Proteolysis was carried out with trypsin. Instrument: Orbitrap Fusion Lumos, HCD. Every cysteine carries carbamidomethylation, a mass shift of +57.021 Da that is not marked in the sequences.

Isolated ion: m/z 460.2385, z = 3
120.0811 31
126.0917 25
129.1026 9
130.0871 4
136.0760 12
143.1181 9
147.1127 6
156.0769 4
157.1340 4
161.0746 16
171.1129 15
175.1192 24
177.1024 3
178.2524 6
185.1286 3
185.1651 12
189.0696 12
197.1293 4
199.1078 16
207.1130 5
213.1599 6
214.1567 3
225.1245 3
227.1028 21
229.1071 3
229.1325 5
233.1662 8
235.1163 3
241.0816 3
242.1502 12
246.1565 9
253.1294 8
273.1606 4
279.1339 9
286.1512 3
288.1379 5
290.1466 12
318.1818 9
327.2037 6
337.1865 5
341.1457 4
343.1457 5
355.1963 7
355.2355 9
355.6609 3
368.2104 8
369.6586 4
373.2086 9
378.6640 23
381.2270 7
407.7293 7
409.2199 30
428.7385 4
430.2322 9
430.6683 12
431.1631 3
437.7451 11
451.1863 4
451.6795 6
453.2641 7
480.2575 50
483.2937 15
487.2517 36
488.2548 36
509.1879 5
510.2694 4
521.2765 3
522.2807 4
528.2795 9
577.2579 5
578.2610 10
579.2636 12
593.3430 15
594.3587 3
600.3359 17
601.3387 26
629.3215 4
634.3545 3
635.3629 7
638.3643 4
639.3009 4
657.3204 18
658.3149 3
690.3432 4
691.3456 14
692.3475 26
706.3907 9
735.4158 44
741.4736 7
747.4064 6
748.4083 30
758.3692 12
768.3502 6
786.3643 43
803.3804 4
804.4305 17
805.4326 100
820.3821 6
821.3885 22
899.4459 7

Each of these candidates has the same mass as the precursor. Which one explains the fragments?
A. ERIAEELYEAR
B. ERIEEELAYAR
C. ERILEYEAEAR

B, namely ERIEEELAYAR. For the b and y ions, the match counts are 3 for A, 10 for B and 5 for C.

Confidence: confident
Matched peaks:
immonium Y: 136.0760
y1: 175.1192
y2-17: 229.1325
y2: 246.1565
b2: 286.1512
b3-18: 381.2270
y3: 409.2199
y4: 480.2575
b4-18: 510.2694
b4: 528.2795
y5: 593.3430
b5: 657.3204
a6: 758.3692
b6-18: 768.3502
b6: 786.3643
b7: 899.4459
Another precursor seems to contribute: IGFIGGPEK (2+), giving y1 147.1127, b2 171.1129, b3 318.1818, y3 373.2086, y4 430.2322, y5 487.2517, y6 600.3359, y7 747.4064, y8 804.4305